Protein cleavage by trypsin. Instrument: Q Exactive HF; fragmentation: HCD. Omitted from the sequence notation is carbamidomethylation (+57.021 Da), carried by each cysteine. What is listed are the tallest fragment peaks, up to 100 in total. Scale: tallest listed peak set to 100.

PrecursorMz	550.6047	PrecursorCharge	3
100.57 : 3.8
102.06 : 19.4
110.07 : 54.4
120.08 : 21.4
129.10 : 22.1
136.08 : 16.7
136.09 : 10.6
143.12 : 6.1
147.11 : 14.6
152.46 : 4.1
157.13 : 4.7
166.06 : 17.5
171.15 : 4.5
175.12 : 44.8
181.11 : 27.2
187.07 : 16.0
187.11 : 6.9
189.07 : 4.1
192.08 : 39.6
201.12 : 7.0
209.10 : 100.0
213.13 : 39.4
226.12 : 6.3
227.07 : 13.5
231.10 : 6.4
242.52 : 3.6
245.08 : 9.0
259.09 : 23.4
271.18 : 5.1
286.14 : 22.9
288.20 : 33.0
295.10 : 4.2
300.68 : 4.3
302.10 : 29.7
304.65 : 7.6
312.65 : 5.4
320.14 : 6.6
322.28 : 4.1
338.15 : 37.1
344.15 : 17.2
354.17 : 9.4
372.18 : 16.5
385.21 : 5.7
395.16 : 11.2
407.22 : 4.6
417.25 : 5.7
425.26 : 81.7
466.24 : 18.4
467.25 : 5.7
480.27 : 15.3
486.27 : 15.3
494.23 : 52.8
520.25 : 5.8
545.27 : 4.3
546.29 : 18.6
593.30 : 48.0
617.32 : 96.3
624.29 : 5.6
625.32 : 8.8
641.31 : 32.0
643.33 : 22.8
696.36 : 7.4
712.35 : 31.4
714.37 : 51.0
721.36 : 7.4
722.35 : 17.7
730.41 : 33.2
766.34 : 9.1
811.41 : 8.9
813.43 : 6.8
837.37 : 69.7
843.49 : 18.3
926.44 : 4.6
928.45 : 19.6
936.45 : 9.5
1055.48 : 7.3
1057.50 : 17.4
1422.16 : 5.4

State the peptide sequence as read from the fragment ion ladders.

The precursor m/z of 550.6047 at charge 3+ translates to a neutral mass of 1648.792 Da.

y series, read from the C-terminus, starting from water plus a proton (19.018):
y1 175.12: +156.10 = R
y2 288.20: +113.08 = L/I
y3 425.26: +137.06 = H
y ion 643.33: +218.07 = a gap consistent with A + M(+15.99), or M + S
y ion 714.37: +71.04 = A
y ion 813.43: +99.06 = V
y ion 928.45: +115.02 = D
y ion 1057.50: +129.05 = E
What is left from the last y ion to MH+: 592.30 = residues not identified by this step

For the b series, read from the N-terminus and start from a proton (1.007):
b2 209.10: +208.09 = a gap consistent with A + H
b3 338.15: +129.05 = E
b4 395.16: +57.01 = G
b5 494.23: +99.07 = V
b6 593.30: +99.07 = V
b7 722.35: +129.05 = E
b8 837.37: +115.02 = D
b9 936.45: +99.08 = V

Together the steps give <208.09>EGVVEDVA<218.07>HLR, with each open stretch written as its mass. Mass does not tell L from I, so L stands for either.

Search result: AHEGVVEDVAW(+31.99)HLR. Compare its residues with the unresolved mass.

208.09 = AH (calculated 208.096)
218.07 = W(+31.99) (calculated 218.069)
The whole peptide comes to 1648.796 Da, against 1648.792 measured.

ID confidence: fairly high, 90%
Peak identities: b2 (209.10); y3 (425.26); b8 (837.37); imm. H (110.07); b5 (494.23); y5 (714.37); b6 (593.30); y1 (175.12); y3++ (213.13); b3 (338.15); y2 (288.20); y12-H2O++ (712.35); a2 (181.11); internal-EGV (286.14); y4 (643.33); y7 (928.45); imm. E (102.06); a5 (466.24); b7 (722.35); y8 (1057.50); internal-VED (344.15); internal-EG (187.07); internal-ED-H2O (227.07); b4 (395.16); b9 (936.45); internal-ED (245.08); y4-H2O (625.32); y12++ (721.36); y6 (813.43); b3-H2O (320.14); y8-H2O++ (520.25); internal-EGVV (385.21); y2-NH3 (271.18); y6++ (407.22)